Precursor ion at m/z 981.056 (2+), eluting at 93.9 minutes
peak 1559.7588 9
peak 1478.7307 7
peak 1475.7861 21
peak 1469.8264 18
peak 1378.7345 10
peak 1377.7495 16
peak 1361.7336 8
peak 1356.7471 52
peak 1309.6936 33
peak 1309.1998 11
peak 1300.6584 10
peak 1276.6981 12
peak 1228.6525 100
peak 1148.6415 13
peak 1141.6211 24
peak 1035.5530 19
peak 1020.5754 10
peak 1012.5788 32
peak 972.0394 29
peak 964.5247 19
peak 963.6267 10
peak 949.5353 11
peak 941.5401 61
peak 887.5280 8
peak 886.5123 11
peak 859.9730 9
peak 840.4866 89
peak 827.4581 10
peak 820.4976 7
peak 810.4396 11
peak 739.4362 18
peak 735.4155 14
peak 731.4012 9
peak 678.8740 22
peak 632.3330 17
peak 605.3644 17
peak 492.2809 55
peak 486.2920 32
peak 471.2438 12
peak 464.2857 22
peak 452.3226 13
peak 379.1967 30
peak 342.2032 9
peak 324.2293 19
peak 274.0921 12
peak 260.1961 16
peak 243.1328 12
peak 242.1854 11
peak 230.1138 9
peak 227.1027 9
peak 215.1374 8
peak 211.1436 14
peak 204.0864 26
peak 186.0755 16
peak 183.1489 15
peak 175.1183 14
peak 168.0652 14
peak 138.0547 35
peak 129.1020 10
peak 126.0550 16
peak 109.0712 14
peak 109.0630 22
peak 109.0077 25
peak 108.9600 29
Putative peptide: (pyro)-QAVPLLKSEAPIVGTGIER
Match confidence: firm, 99%
Chemical formula: C88H149N23O27 | Calculated monoisotopic mass: 1960.0993 Da | Matched intensity: 55% | Cleavages seen: 11 of 18 | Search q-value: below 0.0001 | Protein: DNA-directed RNA polymerase subunit beta (rpoB, A0A4Q5HJ40) | Protein positions: 652-670 | Organism: Bacteroides intestinalis | Neutral mass: 1960.097 Da | Order not shown by the fragments: Q1-V3, P11-I12, G14-E18
Fragment assignments:
peak 1559.7588 9 [?]
peak 1478.7307 7 [?]
peak 1475.7861 21 [?]
peak 1469.8264 18 [y14]
peak 1378.7345 10 [?]
peak 1377.7495 16 [?]
peak 1361.7336 8 [?]
peak 1356.7471 52 [y13]
peak 1309.6936 33 [?]
peak 1309.1998 11 [?]
peak 1300.6584 10 [?]
peak 1276.6981 12 [?]
peak 1228.6525 100 [y12]
peak 1148.6415 13 [?]
peak 1141.6211 24 [y11]
peak 1035.5530 19 [?]
peak 1020.5754 10 [b10]
peak 1012.5788 32 [y10]
peak 972.0394 29 [precursor-H2O(2+)]
peak 964.5247 19 [?]
peak 963.6267 10 [?]
peak 949.5353 11 [b9]
peak 941.5401 61 [y9]
peak 887.5280 8 [?]
peak 886.5123 11 [?]
peak 859.9730 9 [?]
peak 840.4866 89 [y16(2+)]
peak 827.4581 10 [y8-NH3]
peak 820.4976 7 [b8]
peak 810.4396 11 [?]
peak 739.4362 18 [?]
peak 735.4155 14 [y14(2+)]
peak 731.4012 9 [y7]
peak 678.8740 22 [y13(2+)]
peak 632.3330 17 [y6]
peak 605.3644 17 [b6]
peak 492.2809 55 [b5]
peak 486.2920 32 [?]
peak 471.2438 12 [?]
peak 464.2857 22 [a5]
peak 452.3226 13 [internal PLLK]
peak 379.1967 30 [b4]
peak 342.2032 9 [?]
peak 324.2293 19 [internal PLL]
peak 274.0921 12 [?]
peak 260.1961 16 [?]
peak 243.1328 12 [?]
peak 242.1854 11 [internal LK]
peak 230.1138 9 [?]
peak 227.1027 9 [?]
peak 215.1374 8 [?]
peak 211.1436 14 [internal PL]
peak 204.0864 26 [?]
peak 186.0755 16 [?]
peak 183.1489 15 [internal PL-CO]
peak 175.1183 14 [y1]
peak 168.0652 14 [?]
peak 138.0547 35 [?]
peak 129.1020 10 [?]
peak 126.0550 16 [?]
peak 109.0712 14 [?]
peak 109.0630 22 [?]
peak 109.0077 25 [?]
peak 108.9600 29 [?]
Likely interfering peptide: EIVELTQLAHNLNPELK (2+, m/z 981.04): b2 243.1328, y2 260.1961, b3 342.2032, b4 471.2438, y4 486.2920, y8 964.5247, y9 1035.5530, y10 1148.6415, y11 1276.6981, b12 1361.7336, y12 1377.7495, b13 1475.7861

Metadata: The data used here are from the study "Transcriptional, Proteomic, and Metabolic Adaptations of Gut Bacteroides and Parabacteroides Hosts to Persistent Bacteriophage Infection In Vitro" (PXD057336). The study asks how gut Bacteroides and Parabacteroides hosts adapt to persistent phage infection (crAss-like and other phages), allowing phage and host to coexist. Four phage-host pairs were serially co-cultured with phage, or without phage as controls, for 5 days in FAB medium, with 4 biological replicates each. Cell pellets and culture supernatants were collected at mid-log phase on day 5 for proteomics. The enzyme used for digestion was trypsin. Fragmentation by HCD; spectra measured on Orbitrap Exploris 480.